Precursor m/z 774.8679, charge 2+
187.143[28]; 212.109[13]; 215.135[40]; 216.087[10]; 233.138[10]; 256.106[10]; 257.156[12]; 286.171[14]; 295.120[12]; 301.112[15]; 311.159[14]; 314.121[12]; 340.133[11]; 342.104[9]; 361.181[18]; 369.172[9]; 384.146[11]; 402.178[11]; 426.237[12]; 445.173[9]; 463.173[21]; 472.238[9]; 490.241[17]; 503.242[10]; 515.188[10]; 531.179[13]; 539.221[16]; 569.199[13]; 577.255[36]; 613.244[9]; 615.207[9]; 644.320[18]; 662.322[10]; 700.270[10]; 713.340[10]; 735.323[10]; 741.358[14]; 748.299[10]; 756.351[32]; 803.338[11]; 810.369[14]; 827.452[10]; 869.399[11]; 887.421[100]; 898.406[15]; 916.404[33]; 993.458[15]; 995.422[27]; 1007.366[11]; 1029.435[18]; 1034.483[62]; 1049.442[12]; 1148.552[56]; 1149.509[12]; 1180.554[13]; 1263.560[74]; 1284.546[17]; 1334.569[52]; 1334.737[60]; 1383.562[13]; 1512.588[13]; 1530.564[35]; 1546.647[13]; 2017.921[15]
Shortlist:
1) TLADNFNPVSEERG	99%
Modifications: none
Elemental formula: C65H101N19O25
Cleavages seen: 8 of 13
Measured neutral mass: 1547.721 Da
Fragment annotation: 361.181 -> y3, 490.241 -> y4, 577.255 -> y5, 887.421 -> y8, 1034.483 -> y9, 1148.552 -> y10, 1263.560 -> y11, 1334.569 -> y12, 215.135 -> b2, 286.171 -> b3, 662.322 -> b6, 756.351 -> y7-NH3, 869.399 -> y8-H2O, 644.320 -> b6-H2O, 187.143 -> a2, 301.112 -> int(ADN)

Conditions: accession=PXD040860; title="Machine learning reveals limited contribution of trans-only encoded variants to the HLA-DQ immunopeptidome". Material from Homo sapiens was analysed. Sample details: run type: fraction series; strain: IHW09031; material: HLA-homozygous B lymphoblastoid cells; medium: RPMI with 15% fetal bovine serum and sodium pyruvate; extract: HLA-DQ-bound peptides (SPVL3 antibody affinity eluate); fraction: RP-HPLC fraction 19. These peptides were analyzed without prior protease digestion. Tandem mass spectra were obtained on TripleTOF 5600.